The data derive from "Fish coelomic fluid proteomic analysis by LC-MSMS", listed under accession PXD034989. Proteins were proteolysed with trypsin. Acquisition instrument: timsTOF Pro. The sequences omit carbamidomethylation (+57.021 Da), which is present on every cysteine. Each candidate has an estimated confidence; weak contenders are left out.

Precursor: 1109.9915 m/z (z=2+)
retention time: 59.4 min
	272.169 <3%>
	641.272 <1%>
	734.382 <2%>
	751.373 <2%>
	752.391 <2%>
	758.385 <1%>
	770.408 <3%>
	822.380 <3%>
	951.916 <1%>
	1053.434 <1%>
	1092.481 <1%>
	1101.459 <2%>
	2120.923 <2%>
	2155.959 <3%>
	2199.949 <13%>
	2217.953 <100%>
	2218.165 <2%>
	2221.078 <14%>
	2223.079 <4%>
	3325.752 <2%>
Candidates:
#1 M[Oxidation]HSINGYMYGNLPGLTM[Oxidation]CK (confidence 0.40)
#2 MHSINGYM[Oxidation]YGNLPGLTM[Oxidation]CK (confidence 0.15)
#3 none of these (confidence 0.45)
Positional isomers that this scan does not fully resolve.
Marked peaks, taking the likeliest candidate:
y(7)-CH4SO	758.39
y(7)	822.38
prec-NH3^2+	1101.46